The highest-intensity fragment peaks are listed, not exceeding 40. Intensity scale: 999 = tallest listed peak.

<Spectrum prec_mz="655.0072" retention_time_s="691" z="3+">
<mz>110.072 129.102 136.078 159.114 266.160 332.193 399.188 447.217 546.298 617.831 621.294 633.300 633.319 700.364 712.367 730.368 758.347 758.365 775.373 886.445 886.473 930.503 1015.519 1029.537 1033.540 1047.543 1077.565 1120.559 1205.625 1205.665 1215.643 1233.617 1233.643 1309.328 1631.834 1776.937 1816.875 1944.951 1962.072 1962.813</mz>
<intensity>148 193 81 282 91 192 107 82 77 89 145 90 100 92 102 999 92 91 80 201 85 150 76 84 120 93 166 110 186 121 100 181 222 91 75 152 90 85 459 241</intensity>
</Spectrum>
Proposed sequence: SVDYRHKFSLPSVDGQK - 98%
Mods: none
Molecular formula: C87H135N25O27
Precursor error: +2.0 ppm
Explained intensity: 70%
Bonds covered: 12 of 16
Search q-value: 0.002
Taxon: Homo sapiens
Stretches of unproven order: S1-V2, D3-R5, G15-Q16
Interpreted peaks:
ion	m/z
y3 +GQK	332.193
y4 +D	447.217
y5 +V	546.298
y6 +S	633.319
y7 +P	730.368
y9 +SL	930.503
y10 +F	1077.565
y11 +K	1205.665
y15	1776.937
b5	621.294
b6 +H	758.365
b7 +K	886.445
b8 +F	1033.540
b9 +S	1120.559
b10 +L	1233.643
b14	1631.834
b16 +GQ	1816.875
y1-H2O	129.102
y7-H2O	712.367
b8-H2O	1015.519
b10-H2O	1215.643
b12-H2O++	700.364
a2	159.114
int(HK)	266.160
int(PSVD)	399.188
immonium H	110.072
immonium Y	136.078

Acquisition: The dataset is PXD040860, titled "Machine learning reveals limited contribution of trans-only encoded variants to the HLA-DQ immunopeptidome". Taxon: Homo sapiens. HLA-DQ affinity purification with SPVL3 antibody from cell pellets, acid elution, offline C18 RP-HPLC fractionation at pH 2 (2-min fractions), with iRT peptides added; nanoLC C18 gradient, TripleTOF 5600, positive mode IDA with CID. Sample conditions: run type: fraction series; strain: IHW09004; material: HLA-homozygous B lymphoblastoid cells; medium: RPMI with 15% fetal bovine serum and sodium pyruvate; extract: HLA-DQ-bound peptides (SPVL3 antibody affinity eluate); fraction: RP-HPLC fraction 20. Digestion protocol: none (no protease). Instrument of acquisition: TripleTOF 5600.